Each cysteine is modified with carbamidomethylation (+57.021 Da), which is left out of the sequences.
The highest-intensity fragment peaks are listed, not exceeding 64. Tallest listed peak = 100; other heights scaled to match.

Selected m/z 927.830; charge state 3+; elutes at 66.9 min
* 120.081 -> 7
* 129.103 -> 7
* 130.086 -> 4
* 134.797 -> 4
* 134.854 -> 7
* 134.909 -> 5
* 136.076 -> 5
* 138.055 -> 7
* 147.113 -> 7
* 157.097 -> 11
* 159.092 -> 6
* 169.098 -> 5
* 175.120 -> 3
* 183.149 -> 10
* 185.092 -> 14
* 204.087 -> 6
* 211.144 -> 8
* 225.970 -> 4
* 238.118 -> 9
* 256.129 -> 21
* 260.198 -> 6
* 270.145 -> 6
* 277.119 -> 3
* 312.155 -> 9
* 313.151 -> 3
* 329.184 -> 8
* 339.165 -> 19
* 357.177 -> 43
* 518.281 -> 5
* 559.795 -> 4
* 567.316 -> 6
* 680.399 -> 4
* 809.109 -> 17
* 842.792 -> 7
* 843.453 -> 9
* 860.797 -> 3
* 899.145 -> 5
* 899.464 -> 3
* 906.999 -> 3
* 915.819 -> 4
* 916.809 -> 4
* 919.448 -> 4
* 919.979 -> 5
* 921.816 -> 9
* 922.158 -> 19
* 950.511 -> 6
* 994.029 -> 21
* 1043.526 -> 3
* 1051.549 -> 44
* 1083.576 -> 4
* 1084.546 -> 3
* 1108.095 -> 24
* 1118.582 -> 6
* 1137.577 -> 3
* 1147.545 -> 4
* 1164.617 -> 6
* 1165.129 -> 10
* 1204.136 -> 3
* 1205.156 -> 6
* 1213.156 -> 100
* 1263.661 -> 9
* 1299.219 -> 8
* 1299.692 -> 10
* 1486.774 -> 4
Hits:
* SPATPILN[+0.9840]SSAVRPPTLNEAFVEELK: 99%
Elemental formula: C124H201N31O41; Theoretical neutral mass: 2780.4596 Da; Bonds covered: 13 of 25; Observed mass: 2780.468 Da
Annotation: 1213.156: y(22)^2 | 1051.549: y(19)^2 | 357.177: b(4) | 1108.095: y(20)^2 | 256.129: b(3) | 994.029: y(18)^2 | 339.165: b(4)-18 | 922.158: parent-17^3 | 185.092: b(2) | 157.097: a(2) | 183.149: int. PI-28 | 843.453: b(17)-18^2 | 921.816: parent-18^3 | 238.118: b(3)-18 | 1263.661: y(23)^2 | 329.184: a(4) | 211.144: int. PI | 120.081: immonium F | 842.792: y(23)^3 | 129.103: y(1)-18 | 147.113: y(1) | 1164.617: y(21)^2 | 950.511: y(17)^2 | 567.316: b(6) | 260.198: y(2) | 270.145: int. PAT | 518.281: y(4) | 169.098: int. PA | 680.399: b(7) | 130.086: y(1)-17 | 1486.774: y(13) | 1204.136: y(22)-18^2 | 906.999: y(16)^2

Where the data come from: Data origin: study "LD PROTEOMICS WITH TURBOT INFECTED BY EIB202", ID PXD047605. The sample was sourced from Scophthalmus maximus. Conditions of this sample: material: liver lipid droplets; time: 48 hours post-injection; treatment: PBS injection (control). Proteins were cut into peptides with trypsin. Acquisition: HCD on Q Exactive HF.